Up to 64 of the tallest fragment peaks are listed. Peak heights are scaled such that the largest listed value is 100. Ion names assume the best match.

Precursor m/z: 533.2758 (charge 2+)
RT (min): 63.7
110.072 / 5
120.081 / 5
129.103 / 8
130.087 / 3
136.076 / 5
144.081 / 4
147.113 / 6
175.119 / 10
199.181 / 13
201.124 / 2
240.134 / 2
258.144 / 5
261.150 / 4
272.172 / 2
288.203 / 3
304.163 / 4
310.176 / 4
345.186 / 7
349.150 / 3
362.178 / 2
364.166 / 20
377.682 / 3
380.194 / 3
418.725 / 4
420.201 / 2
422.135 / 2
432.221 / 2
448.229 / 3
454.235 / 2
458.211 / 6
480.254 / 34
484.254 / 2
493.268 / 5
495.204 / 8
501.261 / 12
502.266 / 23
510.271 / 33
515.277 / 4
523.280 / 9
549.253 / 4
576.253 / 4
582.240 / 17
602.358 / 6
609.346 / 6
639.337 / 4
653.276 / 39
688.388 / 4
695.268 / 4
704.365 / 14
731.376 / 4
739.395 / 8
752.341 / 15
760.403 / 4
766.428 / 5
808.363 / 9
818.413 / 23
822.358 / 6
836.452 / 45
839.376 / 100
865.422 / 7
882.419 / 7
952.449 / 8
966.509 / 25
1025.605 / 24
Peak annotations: y1 at 147.113 | y3 at 364.166 | y4 at 495.204 | y5 at 582.240 | y6 at 653.276 | y7 at 752.341 | y8 at 839.376 | y1-H2O at 129.103 | y1-NH3 at 130.087 | y8-NH3 at 822.358 | a2 at 199.181 | internal SVA-H2O at 240.134 | internal SVA at 258.144
Suggested sequence: IISVASMC[Carbamidomethyl]GK
Confidence in the match: 99%
Runners-up: -
Modified residues: carbamidomethylation on C8
Chemical formula: C44H80N12O14S2
Calculated mass: 1064.5358 Da
Mass error: +1.1 ppm
Matched intensity: 36%
Backbone bonds with an ion: 7 of 9
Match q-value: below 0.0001
Order not fixed by the main ion series: C8-G9

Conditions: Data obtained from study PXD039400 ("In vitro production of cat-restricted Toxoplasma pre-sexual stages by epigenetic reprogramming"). Species in the dataset: Homo sapiens and Toxoplasma gondii RH. Sample details: strain: RH AP2XII-1 mAID / AP2XI-2 mAID; material: infected human foreskin fibroblast cells; genotype: AP2XII-1 and AP2XI-2 conditional double knockdown (auxin-inducible degron); treatment: indole-3-acetic acid (AP2 depletion); time: 48 h; medium: DMEM with 10% fetal bovine serum. Proteins were cut into peptides with trypsin. Spectrometer: Q Exactive HF.